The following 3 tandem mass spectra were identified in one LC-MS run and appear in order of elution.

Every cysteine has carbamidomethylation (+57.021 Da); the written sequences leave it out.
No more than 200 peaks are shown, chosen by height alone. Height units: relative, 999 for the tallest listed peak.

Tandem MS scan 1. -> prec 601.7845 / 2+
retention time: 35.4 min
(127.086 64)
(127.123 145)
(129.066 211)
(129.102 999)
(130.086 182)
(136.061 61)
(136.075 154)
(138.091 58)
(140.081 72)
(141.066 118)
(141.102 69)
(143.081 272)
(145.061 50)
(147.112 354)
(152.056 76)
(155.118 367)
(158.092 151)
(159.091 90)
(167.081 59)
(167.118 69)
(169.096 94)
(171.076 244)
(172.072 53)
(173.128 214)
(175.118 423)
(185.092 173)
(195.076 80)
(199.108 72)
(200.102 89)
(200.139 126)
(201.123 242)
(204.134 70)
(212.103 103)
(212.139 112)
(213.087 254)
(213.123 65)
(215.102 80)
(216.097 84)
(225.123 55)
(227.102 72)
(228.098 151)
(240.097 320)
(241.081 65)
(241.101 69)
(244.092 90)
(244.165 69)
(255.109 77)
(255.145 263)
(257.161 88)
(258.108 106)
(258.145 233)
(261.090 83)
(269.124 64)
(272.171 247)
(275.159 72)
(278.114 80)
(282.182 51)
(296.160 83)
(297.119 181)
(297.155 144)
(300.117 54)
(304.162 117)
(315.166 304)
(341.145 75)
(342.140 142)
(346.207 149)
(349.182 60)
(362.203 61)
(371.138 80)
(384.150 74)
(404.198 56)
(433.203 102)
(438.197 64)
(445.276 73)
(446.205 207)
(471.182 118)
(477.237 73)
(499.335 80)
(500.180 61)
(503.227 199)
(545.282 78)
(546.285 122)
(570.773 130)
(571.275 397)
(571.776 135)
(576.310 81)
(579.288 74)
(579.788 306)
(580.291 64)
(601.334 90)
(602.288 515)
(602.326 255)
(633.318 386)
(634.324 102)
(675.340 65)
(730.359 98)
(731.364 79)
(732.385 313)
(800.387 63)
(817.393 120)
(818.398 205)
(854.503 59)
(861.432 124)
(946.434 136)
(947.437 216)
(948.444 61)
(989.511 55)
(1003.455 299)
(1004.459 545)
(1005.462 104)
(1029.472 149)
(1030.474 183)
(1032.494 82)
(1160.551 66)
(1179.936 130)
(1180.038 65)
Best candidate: [Delta:H(2)C(2)]-SGGNEVSIEER
ID confidence: 85%
Modified residues: an acetaldehyde adduct on the N-terminus | Species: Homo sapiens | Stretches of unproven order: S1-G2
Assignments:
175.118	y(1) +R
304.162	y(2) +E
433.203	y(3) +E
546.285	y(4) +I
633.318	y(5) +S
732.385	y(6) +V
861.432	y(7) +E
1032.494	y(9) +GN
171.076	b(2) +[Delta:H(2)C(2)]-SG
228.098	b(3) +G
342.140	b(4) +N
471.182	b(5) +E
158.092	y(1)-NH3
143.081	a(2)
200.102	a(3)
634.324	y(5) isotope

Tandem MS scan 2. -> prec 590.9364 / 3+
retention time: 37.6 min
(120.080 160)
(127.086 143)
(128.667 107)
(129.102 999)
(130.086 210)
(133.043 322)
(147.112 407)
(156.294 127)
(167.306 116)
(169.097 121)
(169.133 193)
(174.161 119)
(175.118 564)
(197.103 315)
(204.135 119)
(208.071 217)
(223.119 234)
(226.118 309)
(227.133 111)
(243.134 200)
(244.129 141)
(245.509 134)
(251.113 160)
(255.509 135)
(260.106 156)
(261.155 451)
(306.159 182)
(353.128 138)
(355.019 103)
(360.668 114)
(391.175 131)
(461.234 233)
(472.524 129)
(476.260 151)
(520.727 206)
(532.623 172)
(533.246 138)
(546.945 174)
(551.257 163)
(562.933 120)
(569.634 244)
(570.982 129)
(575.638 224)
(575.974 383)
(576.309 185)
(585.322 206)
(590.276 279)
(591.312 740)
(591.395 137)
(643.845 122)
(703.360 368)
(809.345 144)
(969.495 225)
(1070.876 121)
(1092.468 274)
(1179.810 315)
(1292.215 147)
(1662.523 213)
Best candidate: [Delta:H(2)C(2)]-SHGKDEECVLEAENK
ID confidence: 90%
Modified residues: an acetaldehyde adduct on the N-terminus | Species: Homo sapiens | Stretches of unproven order: S1-H2, G3-D5, C8-V9, L10-E11, A12-E13
Assignments:
147.112	y(1) +K
261.155	y(2) +N
461.234	y(4) +AE
703.360	y(6) +LE
251.113	b(2) +[Delta:H(2)C(2)]-SH
551.257	b(5) +GKD
809.345	b(7) +EE
129.102	y(1)-H2O
130.086	y(1)-NH3
244.129	y(2)-NH3
533.246	b(5)-H2O
223.119	a(2)
133.043	C(cam) immonium

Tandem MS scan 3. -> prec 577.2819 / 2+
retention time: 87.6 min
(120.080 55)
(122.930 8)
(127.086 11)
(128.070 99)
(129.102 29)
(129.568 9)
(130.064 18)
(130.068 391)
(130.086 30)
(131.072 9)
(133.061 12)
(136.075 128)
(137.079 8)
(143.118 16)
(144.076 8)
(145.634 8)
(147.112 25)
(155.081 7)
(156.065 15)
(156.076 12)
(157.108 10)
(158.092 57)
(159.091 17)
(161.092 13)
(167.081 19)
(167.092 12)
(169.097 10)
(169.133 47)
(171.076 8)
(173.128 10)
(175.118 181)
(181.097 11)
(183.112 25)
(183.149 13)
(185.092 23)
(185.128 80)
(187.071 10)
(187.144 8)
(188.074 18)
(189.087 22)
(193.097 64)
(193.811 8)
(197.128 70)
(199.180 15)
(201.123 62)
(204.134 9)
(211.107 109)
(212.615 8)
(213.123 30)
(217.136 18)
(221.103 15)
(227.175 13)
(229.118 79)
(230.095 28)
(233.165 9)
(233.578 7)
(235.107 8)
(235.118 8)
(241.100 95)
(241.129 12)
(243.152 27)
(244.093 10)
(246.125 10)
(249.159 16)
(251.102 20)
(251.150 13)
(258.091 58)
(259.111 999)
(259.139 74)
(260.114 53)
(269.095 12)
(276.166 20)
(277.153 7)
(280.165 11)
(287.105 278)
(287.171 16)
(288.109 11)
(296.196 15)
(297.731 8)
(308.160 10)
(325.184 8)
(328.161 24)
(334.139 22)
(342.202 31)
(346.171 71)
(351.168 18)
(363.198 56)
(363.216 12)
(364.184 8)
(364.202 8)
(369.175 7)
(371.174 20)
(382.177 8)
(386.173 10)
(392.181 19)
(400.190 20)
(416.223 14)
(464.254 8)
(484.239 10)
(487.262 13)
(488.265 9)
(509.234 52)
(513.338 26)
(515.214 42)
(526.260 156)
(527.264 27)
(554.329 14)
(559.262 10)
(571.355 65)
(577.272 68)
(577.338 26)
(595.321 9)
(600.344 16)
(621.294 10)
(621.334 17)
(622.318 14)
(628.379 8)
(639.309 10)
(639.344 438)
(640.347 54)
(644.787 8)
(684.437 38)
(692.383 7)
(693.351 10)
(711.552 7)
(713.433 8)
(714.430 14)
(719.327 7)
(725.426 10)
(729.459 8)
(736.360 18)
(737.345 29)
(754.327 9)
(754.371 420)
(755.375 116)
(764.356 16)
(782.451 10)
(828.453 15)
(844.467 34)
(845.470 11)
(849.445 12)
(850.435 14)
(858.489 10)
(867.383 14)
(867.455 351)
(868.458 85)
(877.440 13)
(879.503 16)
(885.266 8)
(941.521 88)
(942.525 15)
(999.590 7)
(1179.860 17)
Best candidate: [Delta:H(2)C(2)]-EMIDIYSTR
ID confidence: 90%
Modified residues: an acetaldehyde adduct on the N-terminus | Species: Homo sapiens | Stretches of unproven order: none
Assignments:
175.118	y(1) +R
276.166	y(2) +T
363.198	y(3) +S
526.260	y(4) +Y
639.344	y(5) +I
754.371	y(6) +D
867.455	y(7) +I
156.065	b(1) +[Delta:H(2)C(2)]-E
287.105	b(2) +M
400.190	b(3) +I
515.214	b(4) +D
157.108	y(1)-H2O
158.092	y(1)-NH3
259.139	y(2)-NH3
346.171	y(3)-NH3
509.234	y(4)-NH3
621.334	y(5)-H2O
622.318	y(5)-NH3
736.360	y(6)-H2O
737.345	y(6)-NH3
369.175	y(6)-NH3++
849.445	y(7)-H2O
850.435	y(7)-NH3
269.095	b(2)-H2O
382.177	b(3)-H2O
128.070	a(1)
259.111	a(2)
161.092	int(ST-CO)
171.076	int(ST-H2O)
189.087	int(ST)
201.123	int(ID-CO)
229.118	int(ID)
249.159	int(IY-CO)
251.102	int(YS)
277.153	int(IY)
342.202	int(IDI)
364.184	int(IYS)
392.181	int(DIY)
136.075	Y immonium
137.079	Y immonium isotope
260.114	a(2) isotope
288.109	b(2) isotope
364.202	y(3) isotope
527.264	y(4) isotope
640.347	y(5) isotope
755.375	y(6) isotope
868.458	y(7) isotope

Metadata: Origin (species): Homo sapiens. The study characterises S656, a molecular glue degrader that drives CRL4-dependent degradation of cyclin K, found in a phenotypic screen of primary acute myeloid leukemia specimens. Whole-proteome mass spectrometry compared OCI-AML5 cells treated for 5 hours with 8 µM S656 or DMSO vehicle in biological triplicate. Recorded for this sample: strain: OCI-AML5; material: cells. Digestion of the proteins employed trypsin. Tandem mass spectra were obtained on Q Exactive HF by means of HCD fragmentation.